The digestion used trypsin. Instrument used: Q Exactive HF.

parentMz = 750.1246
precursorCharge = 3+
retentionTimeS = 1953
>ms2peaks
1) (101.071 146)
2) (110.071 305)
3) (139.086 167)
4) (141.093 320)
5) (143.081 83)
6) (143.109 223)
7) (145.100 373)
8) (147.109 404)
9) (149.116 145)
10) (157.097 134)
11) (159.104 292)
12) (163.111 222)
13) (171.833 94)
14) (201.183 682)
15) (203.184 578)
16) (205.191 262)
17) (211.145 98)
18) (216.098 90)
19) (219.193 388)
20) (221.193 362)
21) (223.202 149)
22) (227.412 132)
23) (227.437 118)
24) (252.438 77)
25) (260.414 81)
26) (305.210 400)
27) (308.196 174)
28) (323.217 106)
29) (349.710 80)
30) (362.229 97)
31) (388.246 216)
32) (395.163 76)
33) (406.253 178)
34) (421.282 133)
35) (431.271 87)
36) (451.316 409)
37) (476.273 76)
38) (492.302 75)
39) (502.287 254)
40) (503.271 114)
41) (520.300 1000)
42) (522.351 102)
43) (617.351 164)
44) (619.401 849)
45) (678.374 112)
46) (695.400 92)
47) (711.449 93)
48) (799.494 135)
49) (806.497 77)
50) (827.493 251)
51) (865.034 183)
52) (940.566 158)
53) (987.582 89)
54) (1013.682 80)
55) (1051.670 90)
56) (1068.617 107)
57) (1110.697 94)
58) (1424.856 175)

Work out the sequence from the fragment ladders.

Precursor (3+) at m/z 750.1246: neutral mass 2247.352 Da.

Beginning at water plus a proton (19.018), read the y ions from the C-terminus:
y1 451.316: +432.298 = K(+304.21)
y2 522.351: +71.035 = A
y3 619.401: +97.050 = P
Last y ion to whole peptide (MH+): 1628.96 = an open gap

Start at 1.007 (a proton) and follow the b series from the N-terminus:
b1 406.253: +405.246 = T with the terminal +304.21
b2 520.300: +114.047 = N
b3 617.351: +97.051 = P
b5 827.493: +210.142 = a mass that would fit L/I + P
b6 940.566: +113.073 = L/I
b7 1068.617: +128.051 = Q

b 1068.617 plus y 619.401 differs from the neutral mass plus two protons by 561.35 = a mass that would fit E + K(+304.21)

Combined: [iTRAQ8plex]-TNP[gap 210.142]LQ[gap 561.35]PAK[iTRAQ8plex]. These steps give only the mass of each gap. Each L may be isoleucine.

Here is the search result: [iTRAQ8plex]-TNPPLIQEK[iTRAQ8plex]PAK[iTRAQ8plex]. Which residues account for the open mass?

Gap 210.142 -> PL (210.137)
Gap 561.35 -> EK[iTRAQ8plex] (561.343)
The peptide's calculated mass is 2247.372 Da.

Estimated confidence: 0.99
Peak assignments: y1 (451.32); y2 (522.35); y3 (619.40); y7++ (711.45); y10++ (865.03); b1 (406.25); b2 (520.30); b3 (617.35); b5 (827.49); b6 (940.57); b7 (1068.62); b2-H2O (502.29); b2-NH3 (503.27); b9-H2O++ (806.50); a2 (492.30); a5 (799.49); internal PPL (308.20); internal PPLIQE (678.37); immonium Q (101.07); cleaved tag (305.21)